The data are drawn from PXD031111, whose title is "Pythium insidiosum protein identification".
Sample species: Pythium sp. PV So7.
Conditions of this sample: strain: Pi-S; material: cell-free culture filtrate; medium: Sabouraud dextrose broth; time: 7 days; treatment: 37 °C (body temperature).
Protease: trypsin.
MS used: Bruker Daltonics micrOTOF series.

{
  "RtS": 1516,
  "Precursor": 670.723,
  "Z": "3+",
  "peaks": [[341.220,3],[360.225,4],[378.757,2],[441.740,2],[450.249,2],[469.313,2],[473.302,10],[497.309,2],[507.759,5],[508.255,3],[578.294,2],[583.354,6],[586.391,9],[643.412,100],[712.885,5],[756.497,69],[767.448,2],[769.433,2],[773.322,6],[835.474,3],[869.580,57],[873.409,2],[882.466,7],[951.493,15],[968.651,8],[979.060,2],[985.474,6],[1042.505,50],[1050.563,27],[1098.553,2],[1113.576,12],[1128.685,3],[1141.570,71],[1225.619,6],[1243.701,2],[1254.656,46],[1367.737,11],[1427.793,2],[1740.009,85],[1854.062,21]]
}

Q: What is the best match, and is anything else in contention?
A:
1. [Carbamidomethyl]-VLAKNPSDC[Carbamidomethyl]LLLGVLNVK	90%

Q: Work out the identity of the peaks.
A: [(341.220, "b3"), (360.225, "y3"), (441.740, "b8++"), (469.313, "b4"), (473.302, "y4"), (578.294, "b10++"), (583.354, "b5"), (767.448, "b7"), (769.433, "b14++"), (835.474, "y15++"), (882.466, "b8"), (968.651, "y9"), (1042.505, "b9"), (1128.685, "y10"), (1243.701, "y11"), (1427.793, "y13"), (1854.062, "y17")]

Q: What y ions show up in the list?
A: y3, y4, y9, y10, y11, y13, y15 and y17.